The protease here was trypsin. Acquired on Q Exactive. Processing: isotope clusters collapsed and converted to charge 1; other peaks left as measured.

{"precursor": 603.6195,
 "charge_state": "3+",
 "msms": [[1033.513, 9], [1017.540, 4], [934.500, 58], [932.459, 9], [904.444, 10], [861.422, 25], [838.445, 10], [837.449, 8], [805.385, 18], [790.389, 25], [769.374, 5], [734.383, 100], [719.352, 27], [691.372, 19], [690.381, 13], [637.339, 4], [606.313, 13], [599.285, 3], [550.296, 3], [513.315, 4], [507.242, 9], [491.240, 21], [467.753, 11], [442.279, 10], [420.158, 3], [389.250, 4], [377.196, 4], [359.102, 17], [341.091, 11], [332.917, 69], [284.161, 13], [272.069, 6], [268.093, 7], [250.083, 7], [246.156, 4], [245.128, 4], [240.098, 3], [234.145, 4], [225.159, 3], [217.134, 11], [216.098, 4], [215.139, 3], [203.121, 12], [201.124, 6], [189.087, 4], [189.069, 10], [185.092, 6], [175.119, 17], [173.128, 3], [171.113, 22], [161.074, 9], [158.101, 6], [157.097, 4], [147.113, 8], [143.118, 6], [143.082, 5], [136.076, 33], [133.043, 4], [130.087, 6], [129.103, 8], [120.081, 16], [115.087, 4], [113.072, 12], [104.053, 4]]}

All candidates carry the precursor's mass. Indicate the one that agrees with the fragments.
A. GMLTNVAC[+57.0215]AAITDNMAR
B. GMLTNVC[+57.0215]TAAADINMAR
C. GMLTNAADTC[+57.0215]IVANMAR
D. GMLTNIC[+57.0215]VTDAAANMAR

Option B: GMLTNVC[+57.0215]TAAADINMAR.

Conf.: almost certain, 99%
Peaks accounted for: [(104.053, "Imm-M"), (133.043, "Imm-C(cam)"), (161.074, "a_2"), (175.119, "y_1"), (189.069, "b_2"), (246.156, "y_2"), (377.196, "y_3"), (491.240, "y_4"), (599.285, "b_6-NH3"), (719.352, "y_6"), (790.389, "y_7"), (861.422, "y_8"), (932.459, "y_9"), (1033.513, "y_10")]